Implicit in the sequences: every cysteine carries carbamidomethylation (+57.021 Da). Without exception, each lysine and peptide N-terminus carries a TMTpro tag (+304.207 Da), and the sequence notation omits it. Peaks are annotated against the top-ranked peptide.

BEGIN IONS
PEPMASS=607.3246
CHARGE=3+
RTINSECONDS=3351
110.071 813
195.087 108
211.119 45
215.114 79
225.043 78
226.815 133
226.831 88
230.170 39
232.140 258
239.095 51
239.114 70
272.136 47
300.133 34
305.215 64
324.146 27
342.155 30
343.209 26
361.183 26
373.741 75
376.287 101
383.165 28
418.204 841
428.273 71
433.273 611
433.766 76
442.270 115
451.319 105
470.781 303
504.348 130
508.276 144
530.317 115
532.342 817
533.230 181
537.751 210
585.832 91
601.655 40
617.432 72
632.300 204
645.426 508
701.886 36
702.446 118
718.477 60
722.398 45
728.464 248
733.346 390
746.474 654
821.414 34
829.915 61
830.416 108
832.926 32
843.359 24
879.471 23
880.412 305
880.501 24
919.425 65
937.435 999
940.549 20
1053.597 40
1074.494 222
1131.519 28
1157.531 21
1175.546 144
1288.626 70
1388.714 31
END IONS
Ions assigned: 232.140 -> y2+ +GR; 361.183 -> y3+ +Q(deam); 418.204 -> y4+ +G; 533.230 -> y5+ +D; 632.300 -> y6+ +V; 733.346 -> y7+ +T; 880.412 -> y8+ +F; 937.435 -> y9+ +G; 1074.494 -> y10+ +H; 537.751 -> y10++; 1175.546 -> y11+ +T; 1288.626 -> y12+ +L; 433.273 -> b1+ +Q; 532.342 -> b2+ +V; 645.426 -> b3+ +L; 746.474 -> b4+ +T; 442.270 -> b5++ +H; 940.549 -> b6+ +G; 470.781 -> b6++; 701.886 -> b10++; 215.114 -> y2-NH3+; 919.425 -> y9-H2O+; 1157.531 -> y11-H2O+; 728.464 -> b4-H2O+; 585.832 -> b8-H2O++; 504.348 -> a2+; 617.432 -> a3+; 718.477 -> a4+; 601.655 -> precursor-NH3+++; 195.087 -> int. HG; 211.119 -> int. TH-CO; 239.114 -> int. TH; 342.155 -> int. HGF; 110.071 -> imm. H; 305.215 -> cleaved tag
Top hit: QVLTHGFTVDGQ(deam)GR - 0.99
Modified residues: deamidation on Q12 | Chemical formula: C73[13C]7H127N21[15N]2O25 | Share of listed intensity explained: 83% | Bonds covered: 12 of 13 | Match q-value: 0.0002 | Precursor neutral mass: 1818.952 Da

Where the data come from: The enzyme used for digestion was trypsin. The peptides were measured on Orbitrap Fusion Lumos.